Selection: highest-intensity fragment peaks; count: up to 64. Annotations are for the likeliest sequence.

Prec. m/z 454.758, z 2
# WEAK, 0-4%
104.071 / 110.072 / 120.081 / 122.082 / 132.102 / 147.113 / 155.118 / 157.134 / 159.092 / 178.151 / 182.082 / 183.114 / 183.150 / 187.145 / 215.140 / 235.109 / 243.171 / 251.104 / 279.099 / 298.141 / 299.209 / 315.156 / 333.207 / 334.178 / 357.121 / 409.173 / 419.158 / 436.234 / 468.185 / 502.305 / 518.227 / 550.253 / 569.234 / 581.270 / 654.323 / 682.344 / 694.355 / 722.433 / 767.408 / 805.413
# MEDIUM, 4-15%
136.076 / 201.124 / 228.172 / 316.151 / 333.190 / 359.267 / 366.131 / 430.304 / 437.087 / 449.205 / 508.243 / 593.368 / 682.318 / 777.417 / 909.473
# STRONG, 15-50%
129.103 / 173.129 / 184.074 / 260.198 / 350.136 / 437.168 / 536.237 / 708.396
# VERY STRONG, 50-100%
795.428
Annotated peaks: y1 at 132.102 | imm(Y) at 136.076 | a2 at 173.129 | b2-H2O at 183.114 | b2 at 201.124 | internal VK at 228.172 | internal YA at 235.109 | y2-NH3 at 243.171 | internal DY-CO at 251.104 | y2 at 260.198 | internal DY at 279.099 | b3-H2O at 298.141 | internal AVK at 299.209 | b3 at 316.151 | internal YAV at 334.178 | internal DYA at 350.136 | y3 at 359.267 | internal SDY at 366.131 | y4 at 430.304 | internal SDYA at 437.168 | internal DYAV at 449.205 | b5 at 550.253 | y5 at 593.368 | y6 at 708.396 | b7 at 777.417 | y7 at 795.428
Peptide call: ISDYAVKI (99%)
PTMs: none
Formula: C42H69N9O13
Calculated mass: 907.5015 Da
Intensity explained: 66%
Bond coverage: 7 of 7
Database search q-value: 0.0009
Taxon: Homo sapiens
Measured neutral mass: 907.501 Da
Order taken from the database: none

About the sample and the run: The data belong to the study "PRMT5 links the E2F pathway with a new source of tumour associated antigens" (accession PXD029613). This sample is of Homo sapiens origin. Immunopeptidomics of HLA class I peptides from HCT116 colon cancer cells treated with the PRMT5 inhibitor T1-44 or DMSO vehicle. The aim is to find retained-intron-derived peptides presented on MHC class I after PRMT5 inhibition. The sample: strain: HCT116; material: colon cancer cells. The workflow contained no protease digestion step. The instrument in this experiment was Orbitrap Fusion Lumos.